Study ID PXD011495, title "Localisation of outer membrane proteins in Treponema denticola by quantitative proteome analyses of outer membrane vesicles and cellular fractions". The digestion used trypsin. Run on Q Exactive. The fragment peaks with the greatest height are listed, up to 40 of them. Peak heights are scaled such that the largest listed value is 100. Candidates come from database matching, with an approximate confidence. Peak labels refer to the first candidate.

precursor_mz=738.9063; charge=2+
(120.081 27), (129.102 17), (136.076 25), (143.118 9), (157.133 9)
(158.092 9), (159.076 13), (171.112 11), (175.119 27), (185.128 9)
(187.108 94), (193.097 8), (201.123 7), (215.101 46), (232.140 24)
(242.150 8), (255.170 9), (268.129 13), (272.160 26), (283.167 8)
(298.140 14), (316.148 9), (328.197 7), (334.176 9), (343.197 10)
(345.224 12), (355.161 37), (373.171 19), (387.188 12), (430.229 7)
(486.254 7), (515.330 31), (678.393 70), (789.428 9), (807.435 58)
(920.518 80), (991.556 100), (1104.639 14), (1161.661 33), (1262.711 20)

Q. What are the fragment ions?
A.
mz,ion
175.119,y1 +R
232.140,y2 +G
345.224,y3 +I
515.330,y5 +GL
678.393,y6 +Y
807.435,y7 +E
920.518,y8 +L
991.556,y9 +A
1104.639,y10 +L
1161.661,y11 +G
1262.711,y12 +T
215.101,b2 +DV
316.148,b3 +T
373.171,b4 +G
486.254,b5 +L
158.092,y1-NH3
328.197,y3-NH3
789.428,y7-H2O
298.140,b3-H2O
355.161,b4-H2O
187.108,a2
143.118,GL-CO internal
157.133,LA-CO internal
159.076,TG internal
171.112,GL internal
185.128,LA internal
201.123,VT internal
242.150,GLA internal
272.160,TGL internal
334.176,YGL internal
343.197,TGLA internal
136.076,imm(Y)

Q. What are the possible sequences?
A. DVTGLALEYGLIGR - secure